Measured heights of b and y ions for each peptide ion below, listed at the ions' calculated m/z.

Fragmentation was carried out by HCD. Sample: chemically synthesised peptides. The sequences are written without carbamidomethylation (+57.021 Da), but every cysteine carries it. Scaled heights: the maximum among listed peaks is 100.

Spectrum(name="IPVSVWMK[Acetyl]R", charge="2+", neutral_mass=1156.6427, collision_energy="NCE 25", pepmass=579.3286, peak_list=[(175.119,2,"y1"),(211.144,12,"b2"),(310.213,8,"b3"),(345.224,2,"y2"),(397.245,4,"b4"),(474.260,2,"y7^2+"),(476.265,6,"y3"),(496.313,5,"b5"),(522.787,100,"y8^2+"),(662.344,24,"y4"),(682.392,1,"b6"),(761.413,9,"y5"),(813.433,1,"b7"),(848.445,34,"y6"),(947.513,21,"y7"),(1044.566,10,"y8")])

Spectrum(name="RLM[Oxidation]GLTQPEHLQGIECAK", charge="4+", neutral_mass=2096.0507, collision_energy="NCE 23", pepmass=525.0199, peak_list=[(209.118,2,"b3^2+"),(237.628,1,"b4^2+"),(294.170,3,"b5^2+"),(344.694,13,"b6^2+"),(408.723,2,"b7^2+"),(417.228,3,"b3"),(427.880,8,"y11^3+"),(474.249,20,"b4"),(504.249,5,"y13^3+"),(507.223,3,"y4"),(528.269,4,"y9^2+"),(587.333,23,"b5"),(592.790,1,"y10^2+"),(641.316,100,"y11^2+"),(677.329,4,"y6"),(688.381,7,"b6"),(705.346,6,"y12^2+"),(739.383,1,"b13^2+"),(755.870,21,"y13^2+"),(805.387,2,"y7"),(816.440,3,"b7")])

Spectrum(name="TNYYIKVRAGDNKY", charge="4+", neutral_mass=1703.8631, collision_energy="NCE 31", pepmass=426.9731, peak_list=[(182.081,100,"y1"),(216.098,23,"b2"),(310.176,29,"y2"),(350.861,7,"y9^3+"),(379.161,3,"b3"),(388.556,9,"y10^3+"),(412.206,8,"y7^2+"),(424.219,25,"y3"),(442.910,25,"y11^3+"),(461.741,30,"y8^2+"),(497.265,45,"y12^3+"),(525.788,59,"y9^2+"),(535.279,19,"y13^3+"),(582.330,73,"y10^2+"),(583.819,3,"b10^2+"),(663.862,69,"y11^2+"),(745.394,8,"y12^2+"),(823.406,3,"y7"),(922.474,7,"y8"),(1050.569,6,"y9")])

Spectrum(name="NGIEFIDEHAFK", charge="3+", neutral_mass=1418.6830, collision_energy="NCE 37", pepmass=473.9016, peak_list=[(147.113,36,"y1"),(172.072,79,"b2"),(183.113,2,"y3^2+"),(251.642,7,"y4^2+"),(285.156,24,"b3"),(294.181,29,"y2"),(316.164,5,"y5^2+"),(365.218,37,"y3"),(373.677,11,"y6^2+"),(414.198,2,"b4"),(430.219,16,"y7^2+"),(502.277,35,"y4"),(503.753,3,"y8^2+"),(568.275,1,"y9^2+"),(631.320,30,"y5"),(746.347,100,"y6"),(859.431,39,"y7"),(1006.499,8,"y8"),(1135.542,3,"y9")])

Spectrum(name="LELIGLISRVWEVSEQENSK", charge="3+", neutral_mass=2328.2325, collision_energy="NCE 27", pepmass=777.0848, peak_list=[(234.145,1,"y2"),(243.134,41,"b2"),(348.188,3,"y3"),(356.218,36,"b3"),(411.185,1,"y7^2+"),(469.302,6,"b4"),(477.230,2,"y4"),(498.316,5,"b9^2+"),(526.324,4,"b5"),(605.289,4,"y5"),(618.281,1,"y10^2+"),(639.408,5,"b6"),(640.890,2,"b11^2+"),(705.411,4,"b12^2+"),(734.332,4,"y6"),(745.865,4,"y12^2+"),(752.492,1,"b7"),(789.381,14,"y13^2+"),(821.364,14,"y7"),(845.923,21,"y14^2+"),(902.465,12,"y15^2+"),(920.432,9,"y8"),(930.976,100,"y16^2+"),(987.518,37,"y17^2+"),(995.625,2,"b9"),(1044.060,38,"y18^2+"),(1049.475,6,"y9"),(1094.693,5,"b10"),(1108.582,5,"y19^2+"),(1235.554,4,"y10"),(1280.772,1,"b11"),(1409.815,2,"b12")])

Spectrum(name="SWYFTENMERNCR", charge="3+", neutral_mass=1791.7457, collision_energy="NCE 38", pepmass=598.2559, peak_list=[(175.119,21,"y1"),(274.119,56,"b2"),(303.150,12,"y4^2+"),(335.150,4,"y2"),(433.192,2,"y6^2+"),(449.193,11,"y3"),(490.213,19,"y7^2+"),(554.735,10,"y8^2+"),(605.259,31,"y9^2+"),(678.793,72,"y10^2+"),(760.324,100,"y11^2+")])

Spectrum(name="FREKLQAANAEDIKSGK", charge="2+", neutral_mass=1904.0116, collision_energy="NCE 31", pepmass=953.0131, peak_list=[(291.166,62,"y3"),(419.261,44,"y4"),(532.345,50,"y5"),(561.314,12,"b4"),(629.831,6,"b11^2+"),(647.372,12,"y6"),(674.398,6,"b5"),(687.344,88,"b12^2+"),(743.886,19,"b13^2+"),(776.415,12,"y7"),(802.457,19,"b6"),(807.934,56,"b14^2+"),(847.452,12,"y8"),(851.450,44,"b15^2+"),(873.494,12,"b7"),(879.960,38,"b16^2+"),(961.495,12,"y9"),(1032.532,6,"y10"),(1058.574,19,"b9"),(1129.611,6,"b10"),(1258.654,19,"b11"),(1373.681,100,"b12"),(1486.765,25,"b13"),(1614.860,12,"b14")])